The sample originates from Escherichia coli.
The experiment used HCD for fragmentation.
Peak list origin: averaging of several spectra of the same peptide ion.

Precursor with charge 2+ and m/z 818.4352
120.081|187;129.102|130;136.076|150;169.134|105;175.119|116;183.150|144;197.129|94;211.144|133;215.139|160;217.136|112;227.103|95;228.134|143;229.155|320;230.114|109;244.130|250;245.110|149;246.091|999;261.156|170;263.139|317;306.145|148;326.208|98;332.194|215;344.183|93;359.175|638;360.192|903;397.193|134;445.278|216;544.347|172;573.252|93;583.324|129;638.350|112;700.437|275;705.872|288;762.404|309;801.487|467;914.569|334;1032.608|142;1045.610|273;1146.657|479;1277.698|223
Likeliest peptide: MNLMTMITGVVLAGGK [99%]
PTMs: none; Calculated mass: 1634.8558 Da; Share of listed intensity explained: 55%; Cleavages seen: 11 of 15; Order not fixed by the main ion series: M1-N2, G9-V10, G14-K16
Annotation:
b2 246.091
b3 359.175
y12 1146.657
y9 801.487
y10 914.569
y8 700.437
y11 1045.610
y3-NH3 244.130
y13 1277.698
y5 445.278
y4 332.194
y6 544.347
y3 261.156
internal-IT 215.139
internal-NL 228.134
y1-H2O 129.102
internal-IT-H2O 197.129
b5-H2O 573.252